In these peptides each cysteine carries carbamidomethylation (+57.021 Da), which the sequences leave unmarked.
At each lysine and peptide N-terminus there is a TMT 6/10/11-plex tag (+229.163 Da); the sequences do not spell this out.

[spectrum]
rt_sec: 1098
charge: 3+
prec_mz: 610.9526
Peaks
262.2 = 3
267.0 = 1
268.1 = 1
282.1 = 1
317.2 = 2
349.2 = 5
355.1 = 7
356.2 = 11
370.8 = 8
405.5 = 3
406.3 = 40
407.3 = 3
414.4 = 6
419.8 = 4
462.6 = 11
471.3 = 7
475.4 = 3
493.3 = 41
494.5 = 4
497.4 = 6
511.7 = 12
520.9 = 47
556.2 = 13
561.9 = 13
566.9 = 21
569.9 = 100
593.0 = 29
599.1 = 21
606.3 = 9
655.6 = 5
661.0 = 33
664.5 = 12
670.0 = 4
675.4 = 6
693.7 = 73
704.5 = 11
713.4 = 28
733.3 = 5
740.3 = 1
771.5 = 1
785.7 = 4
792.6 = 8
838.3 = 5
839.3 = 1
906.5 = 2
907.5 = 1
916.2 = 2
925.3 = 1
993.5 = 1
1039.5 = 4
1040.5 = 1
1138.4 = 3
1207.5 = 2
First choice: S(ph)PSQESNVSLSGSSR, probability 0.60 / SPS(ph)QESNVSLSGSSR, probability 0.40
Too few site-determining ions to place the modification firmly.
Protein: Transcription factor HIVEP3 (HIVEP3, Q5T1R4); Protein's organism: Homo sapiens; Neutral mass: 1829.836 Da
Peak annotations, taking the likeliest candidate: 262.2 (y2), 349.2 (y3), 370.8 (b5-H3PO4++), 406.3 (y4), 407.3 (y4 isotope), 471.3 (b7-H3PO4++), 475.4 (y5-H2O), 493.3 (y5), 494.5 (y5 isotope), 497.4 (y10++), 561.9 (y11++), 569.9 (b8++), 606.3 (y6), 661.0 (b10-H2O++), 664.5 (b11-H3PO4++), 675.4 (y7-H2O), 704.5 (b11-H2O++), 713.4 (b11++), 785.7 (b13++), 792.6 (y8), 838.3 (b5), 839.3 (b5 isotope), 906.5 (y9), 1039.5 (b7), 1138.4 (b8)

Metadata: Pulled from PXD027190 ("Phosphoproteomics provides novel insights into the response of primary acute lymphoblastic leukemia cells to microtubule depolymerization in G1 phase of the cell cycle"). Sample: Homo sapiens. RIPA lysis, FASP trypsin/LysC digestion, TMT10-plex labelling, TiO2 and Fe-NTA phosphopeptide enrichment, basic pH RP fractionation into 18 super-fractions, nanoLC C18, Orbitrap Fusion Lumos SPS-MS3. The sample: strain: ALL-5 primary acute lymphoblastic leukemia cells; material: cells (G1 phase, elutriated); health: acute lymphoblastic leukemia; medium: Iscove's Modified Dulbecco's Medium with supplements; extract: phosphopeptide enriched (TiO2 and Fe-NTA). Proteolytic enzyme: trypsin. Spectrometer: Orbitrap Fusion Lumos. Fragment tolerance: 0.5 m/z.